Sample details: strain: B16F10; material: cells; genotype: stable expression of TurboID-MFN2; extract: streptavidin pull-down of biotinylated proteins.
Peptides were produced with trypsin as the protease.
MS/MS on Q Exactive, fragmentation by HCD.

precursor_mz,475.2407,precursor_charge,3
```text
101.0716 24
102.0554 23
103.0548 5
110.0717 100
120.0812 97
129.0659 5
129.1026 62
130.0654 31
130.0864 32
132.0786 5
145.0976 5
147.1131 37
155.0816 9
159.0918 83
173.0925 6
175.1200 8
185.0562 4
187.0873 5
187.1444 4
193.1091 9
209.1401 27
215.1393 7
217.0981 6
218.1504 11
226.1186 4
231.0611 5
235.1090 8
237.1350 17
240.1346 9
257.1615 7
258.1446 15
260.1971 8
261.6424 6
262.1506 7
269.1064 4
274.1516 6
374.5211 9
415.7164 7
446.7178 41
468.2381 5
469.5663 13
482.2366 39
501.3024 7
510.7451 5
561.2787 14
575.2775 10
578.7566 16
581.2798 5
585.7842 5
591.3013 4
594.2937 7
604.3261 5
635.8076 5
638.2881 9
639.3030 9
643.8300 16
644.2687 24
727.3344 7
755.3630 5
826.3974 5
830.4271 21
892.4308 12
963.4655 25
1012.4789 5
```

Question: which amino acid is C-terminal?
K, lysine.

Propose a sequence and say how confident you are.
HVERPASDAWQK
Posterior probability: 99%
Also possible: none

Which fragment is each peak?
147.1131 = y1, 594.2937 = y10^2, 643.8300 = y11^2, 237.1350 = b2, 261.6424 = b4^2, 892.4308 = b8, 446.7178 = b8^2, 963.4655 = b9, 482.2366 = b9^2, 575.2775 = b10^2, 639.3030 = b11^2, 129.1026 = y1-H2O, 130.0864 = y1-NH3, 257.1615 = y2-H2O, 258.1446 = y2-NH3, 585.7842 = y10-NH3^2, 209.1401 = a2, 469.5663 = parent-NH3^3, 101.0716 = immonium Q, 102.0554 = immonium E, 110.0717 = immonium H, 159.0918 = immonium W

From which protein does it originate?
Chromodomain-helicase-DNA-binding protein 6 (Chd6, A3KFM7), residues 436 to 447.